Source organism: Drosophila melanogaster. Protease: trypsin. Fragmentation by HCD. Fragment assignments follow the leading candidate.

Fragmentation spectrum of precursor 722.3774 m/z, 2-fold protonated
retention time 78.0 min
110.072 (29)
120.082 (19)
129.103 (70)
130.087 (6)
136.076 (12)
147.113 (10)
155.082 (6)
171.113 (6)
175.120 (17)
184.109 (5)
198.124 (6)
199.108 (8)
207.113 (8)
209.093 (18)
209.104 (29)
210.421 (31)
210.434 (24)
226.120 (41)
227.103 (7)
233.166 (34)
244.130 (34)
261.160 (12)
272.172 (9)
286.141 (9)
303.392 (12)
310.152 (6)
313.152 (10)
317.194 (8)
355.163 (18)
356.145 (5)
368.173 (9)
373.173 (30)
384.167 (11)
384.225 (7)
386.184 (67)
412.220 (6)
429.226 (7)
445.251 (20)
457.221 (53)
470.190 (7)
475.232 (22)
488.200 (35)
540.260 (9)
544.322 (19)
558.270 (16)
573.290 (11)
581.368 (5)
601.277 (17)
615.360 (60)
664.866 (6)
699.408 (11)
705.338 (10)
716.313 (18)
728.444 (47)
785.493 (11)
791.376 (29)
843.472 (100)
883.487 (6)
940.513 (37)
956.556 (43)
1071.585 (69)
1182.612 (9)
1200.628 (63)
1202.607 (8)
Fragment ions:
| m/z | ion |
|---|---|
| 175.120 | y1 +R |
| 317.194 | y3 +AA |
| 445.251 | y4 +Q |
| 544.322 | y5 +V |
| 615.360 | y6 +A |
| 728.444 | y7 +I |
| 843.472 | y8 +D |
| 956.556 | y9 +I |
| 1071.585 | y10 +D |
| 1200.628 | y11 +E |
| 664.866 | y12 2+ +K |
| 244.130 | b2 +DK |
| 373.173 | b3 +E |
| 488.200 | b4 +D |
| 716.313 | b6 +ID |
| 1182.612 | y11-H2O |
| 226.120 | b2-H2O |
| 227.103 | b2-NH3 |
| 355.163 | b3-H2O |
| 356.145 | b3-NH3 |
| 470.190 | b4-H2O |
| 171.113 | internal AV |
Suggested sequence: DKEDIDIAVQAAR (99%)
Mods: none | Chemical formula: C60H102N18O23 | Theoretical neutral mass: 1442.7365 Da | Mass error: +2.6 ppm | Bond coverage: 11 of 12 | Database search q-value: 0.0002 | Neutral mass: 1442.740 Da | Specificity: one end was not made by the enzyme